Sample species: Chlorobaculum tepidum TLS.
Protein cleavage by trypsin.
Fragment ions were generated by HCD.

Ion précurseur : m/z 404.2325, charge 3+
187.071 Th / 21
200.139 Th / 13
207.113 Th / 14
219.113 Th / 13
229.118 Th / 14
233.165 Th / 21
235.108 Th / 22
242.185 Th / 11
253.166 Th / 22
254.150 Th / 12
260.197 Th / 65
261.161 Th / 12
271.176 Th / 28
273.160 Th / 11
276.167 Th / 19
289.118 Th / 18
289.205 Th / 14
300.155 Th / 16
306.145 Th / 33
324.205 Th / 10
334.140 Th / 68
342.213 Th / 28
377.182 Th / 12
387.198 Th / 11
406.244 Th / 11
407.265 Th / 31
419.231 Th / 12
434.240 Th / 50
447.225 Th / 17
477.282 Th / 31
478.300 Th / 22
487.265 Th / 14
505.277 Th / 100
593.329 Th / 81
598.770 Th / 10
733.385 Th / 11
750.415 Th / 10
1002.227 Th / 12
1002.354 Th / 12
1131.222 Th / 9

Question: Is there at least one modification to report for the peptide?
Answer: Modifications to report: none.

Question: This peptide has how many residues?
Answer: Its length is 11 residues.

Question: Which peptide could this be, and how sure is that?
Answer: KAAYAIDAFLK - very strong, 99%

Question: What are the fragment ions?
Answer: internal-DA at 187.071; b2+ at 200.139; internal-AY-CO at 207.113; internal-AF at 219.113; internal-ID at 229.118; internal-FL-CO at 233.165; internal-AY at 235.108; y2-H2O+ at 242.185; b3-H2O+ at 253.166; b3-NH3+ at 254.150; y2+ at 260.197; internal-FL at 261.161; b3+ at 271.176; internal-AID at 300.155; internal-AAY at 306.145; internal-DAF at 334.140; internal-AAYA at 377.182; a4+ at 406.244; y3+ at 407.265; internal-AYAI at 419.231; b4+ at 434.240; internal-IDAF at 447.225; a5+ at 477.282; y4+ at 478.300; b5-H2O+ at 487.265; b5+ at 505.277; y5+ at 593.329; b7+ at 733.385

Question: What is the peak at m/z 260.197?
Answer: Ion y2+ is the peak at m/z 260.197: the last 2 residues (LK), charge 1+.

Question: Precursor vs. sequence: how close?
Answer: The calculated value is m/z 404.2325, and the resulting error is -0.1 ppm.